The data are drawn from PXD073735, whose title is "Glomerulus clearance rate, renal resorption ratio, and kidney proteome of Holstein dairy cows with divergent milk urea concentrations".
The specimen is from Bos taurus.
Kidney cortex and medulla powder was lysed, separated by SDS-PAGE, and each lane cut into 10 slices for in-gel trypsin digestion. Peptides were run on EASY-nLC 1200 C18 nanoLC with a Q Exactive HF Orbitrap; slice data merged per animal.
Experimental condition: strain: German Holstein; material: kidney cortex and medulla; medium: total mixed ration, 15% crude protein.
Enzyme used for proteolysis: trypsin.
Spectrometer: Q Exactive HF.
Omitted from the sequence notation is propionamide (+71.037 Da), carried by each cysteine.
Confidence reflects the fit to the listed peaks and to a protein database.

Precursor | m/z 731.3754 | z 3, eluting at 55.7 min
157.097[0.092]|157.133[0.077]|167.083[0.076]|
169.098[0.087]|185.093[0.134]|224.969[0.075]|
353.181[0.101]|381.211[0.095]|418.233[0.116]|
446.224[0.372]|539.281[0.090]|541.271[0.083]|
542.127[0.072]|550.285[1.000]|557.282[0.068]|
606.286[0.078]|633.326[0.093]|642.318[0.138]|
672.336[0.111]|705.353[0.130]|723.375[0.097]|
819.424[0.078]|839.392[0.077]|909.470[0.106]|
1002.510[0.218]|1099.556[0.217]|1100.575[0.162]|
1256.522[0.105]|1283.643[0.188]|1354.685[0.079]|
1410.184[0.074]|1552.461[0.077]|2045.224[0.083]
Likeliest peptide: PSPVSSSVPAPSPPSITADSPSK
Confidence: highly likely, 90%
Alternatives: none in contention
Mods: none; Molecular formula: C95H154N24O35; Source protein: Reticulon (RTN4, F1N405); Location: 116-138; Residues the ladder does not order: P1-S2, P3-V4, V8-P9, P11-S12, P14-I16, T17-D19, S20-K23
Peak identities: y11²⁺ = 550.285, y10 = 1002.510, y11 = 1099.556, y13 = 1283.643, b7 = 642.318, b2 = 185.093, y7 = 705.353, y4 = 418.233, b10 = 909.470, PAPS internal = 353.181, b8-H2O = 723.375, b4 = 381.211, y13-H2O²⁺ = 633.326, a2 = 157.097, PA internal = 169.098, y11-H2O²⁺ = 541.271, y14 = 1354.685, y17²⁺ = 819.424, b2-H2O = 167.083